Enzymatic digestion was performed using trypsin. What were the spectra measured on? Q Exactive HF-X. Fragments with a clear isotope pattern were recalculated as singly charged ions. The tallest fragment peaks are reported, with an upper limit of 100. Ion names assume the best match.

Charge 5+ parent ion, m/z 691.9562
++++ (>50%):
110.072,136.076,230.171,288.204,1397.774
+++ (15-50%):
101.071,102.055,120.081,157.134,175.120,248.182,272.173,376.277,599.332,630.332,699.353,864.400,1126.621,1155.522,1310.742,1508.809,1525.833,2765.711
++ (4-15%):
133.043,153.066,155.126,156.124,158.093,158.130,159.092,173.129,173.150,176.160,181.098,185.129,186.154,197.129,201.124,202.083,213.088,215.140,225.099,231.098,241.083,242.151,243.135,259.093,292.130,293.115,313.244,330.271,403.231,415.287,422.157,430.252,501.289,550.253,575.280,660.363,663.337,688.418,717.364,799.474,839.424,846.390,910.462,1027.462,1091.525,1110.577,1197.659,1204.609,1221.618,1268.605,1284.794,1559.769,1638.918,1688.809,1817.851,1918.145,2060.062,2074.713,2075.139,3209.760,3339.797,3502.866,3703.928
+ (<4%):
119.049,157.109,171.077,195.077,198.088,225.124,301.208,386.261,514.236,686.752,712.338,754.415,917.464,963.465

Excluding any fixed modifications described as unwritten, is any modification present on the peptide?
Yes; oxidation on M6, a TMT 6/10/11-plex tag on K10 and a TMT 6/10/11-plex tag on K20.

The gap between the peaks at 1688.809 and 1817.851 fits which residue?
Observed 129.042, residue mass 129.043, matched to glutamate (E).

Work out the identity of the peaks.
288.20: y2; 230.17: intact tag; 136.08: imm Y; 1397.77: y11; 110.07: imm H; 599.33: y9(2+); 175.12: y1; 157.13: LA-28 internal; 1310.74: y10; 102.06: imm E; 101.07: imm Q; 1508.81: y12-17; 1126.62: y8; 1525.83: y12; 403.23: y3; 185.13: LA internal; 292.13: YQ internal; 1688.81: b12; 293.12: YE internal; 575.28: y5; 2060.06: y16; 1559.77: b11; 1817.85: b13; 422.16: YEE internal; 173.13: SL-28 internal; 259.09: EE internal; 215.14: EL-28 internal; 201.12: SL internal; 241.08: EE-18 internal; 1638.92: y13; 242.15: QI internal; 415.29: GK[TMT6plex] internal; 1197.66: y9; 158.09: y1-17; 243.14: EL internal; 231.10: EE-28 internal; 157.11: y1-18; 754.42: y12-18(2+); 225.12: EL-18 internal; 712.34: y6

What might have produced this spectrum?
- AEAESM[Oxidation]YQIK[TMT6plex]YEELQSLAGK[TMT6plex]HGDDLR | very strong

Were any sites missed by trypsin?
Cleavage did not occur after K10 and K20; the total is 2.